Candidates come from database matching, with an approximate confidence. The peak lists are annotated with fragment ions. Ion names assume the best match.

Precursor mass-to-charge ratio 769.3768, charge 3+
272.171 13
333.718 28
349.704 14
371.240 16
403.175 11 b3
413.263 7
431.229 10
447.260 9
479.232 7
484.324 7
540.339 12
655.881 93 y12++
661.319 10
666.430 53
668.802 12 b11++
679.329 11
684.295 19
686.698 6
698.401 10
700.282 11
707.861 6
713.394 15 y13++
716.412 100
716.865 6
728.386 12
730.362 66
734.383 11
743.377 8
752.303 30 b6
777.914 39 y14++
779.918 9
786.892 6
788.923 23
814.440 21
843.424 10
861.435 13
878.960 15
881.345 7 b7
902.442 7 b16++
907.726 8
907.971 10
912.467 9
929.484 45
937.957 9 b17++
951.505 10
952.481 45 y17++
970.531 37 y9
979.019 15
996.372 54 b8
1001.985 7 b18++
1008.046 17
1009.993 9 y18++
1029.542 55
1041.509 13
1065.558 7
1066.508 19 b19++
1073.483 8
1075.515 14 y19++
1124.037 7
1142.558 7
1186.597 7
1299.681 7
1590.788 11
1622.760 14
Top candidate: RMDSFDEDLARPSGLLAQER - confident
Mods: none
Monoisotopic mass: 2305.1121 Da
Precursor mass error: -1.5 ppm
Matched intensity: 34%

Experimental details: Organism(s): Mus musculus. Recorded for this sample: strain: mouse embryonic stem cells; material: nuclear extract; treatment: DSSO cross-linking; extract: anti-ARID1A immunoprecipitation, high-pH reversed-phase fractionated. The proteins underwent trypsin digestion. MS/MS on Orbitrap Fusion Lumos, fragmentation by CID.